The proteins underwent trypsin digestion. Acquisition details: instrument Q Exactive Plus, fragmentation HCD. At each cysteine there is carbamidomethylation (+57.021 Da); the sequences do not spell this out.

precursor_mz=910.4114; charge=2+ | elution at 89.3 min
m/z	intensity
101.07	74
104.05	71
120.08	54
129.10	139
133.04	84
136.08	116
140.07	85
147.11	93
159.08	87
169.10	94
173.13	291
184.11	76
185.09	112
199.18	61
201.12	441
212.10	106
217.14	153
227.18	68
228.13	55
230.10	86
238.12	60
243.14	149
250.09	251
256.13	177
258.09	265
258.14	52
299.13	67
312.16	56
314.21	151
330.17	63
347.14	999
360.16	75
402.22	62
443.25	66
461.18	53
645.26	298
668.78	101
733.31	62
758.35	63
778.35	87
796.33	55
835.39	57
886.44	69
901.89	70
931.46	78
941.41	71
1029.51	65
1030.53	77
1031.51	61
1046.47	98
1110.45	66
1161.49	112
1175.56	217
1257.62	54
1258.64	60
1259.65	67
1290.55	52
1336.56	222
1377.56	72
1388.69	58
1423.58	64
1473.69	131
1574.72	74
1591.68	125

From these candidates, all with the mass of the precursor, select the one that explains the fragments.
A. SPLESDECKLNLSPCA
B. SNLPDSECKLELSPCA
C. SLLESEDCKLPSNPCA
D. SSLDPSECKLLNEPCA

Select C (SLLESEDCKLPSNPCA). Matched fragment ions of the b and y series: 4 for A, 3 for B, 15 for C and 3 for D.

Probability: 99%
Interpreted peaks:
m/z 133.04: Imm-C(cam)
m/z 173.13: a2
m/z 184.11: NP-28 internal
m/z 185.09: PS internal
m/z 199.18: LL-28 internal
m/z 201.12: b2
m/z 212.10: NP internal
m/z 227.18: LL internal
m/z 230.10: PC-28 internal
m/z 243.14: LE internal
m/z 250.09: y2
m/z 258.09: PC internal
m/z 299.13: PSN internal
m/z 312.16: LES-18 internal
m/z 314.21: b3
m/z 330.17: LES internal
m/z 347.14: y3
m/z 402.22: CKL internal
m/z 443.25: b4
m/z 461.18: y4
m/z 645.26: y6
m/z 758.35: y7
m/z 886.44: y8
m/z 901.89: p-17(2+)
m/z 1046.47: y9
m/z 1161.49: y10
m/z 1175.56: b10
m/z 1290.55: y11
m/z 1377.56: y12
m/z 1473.69: b13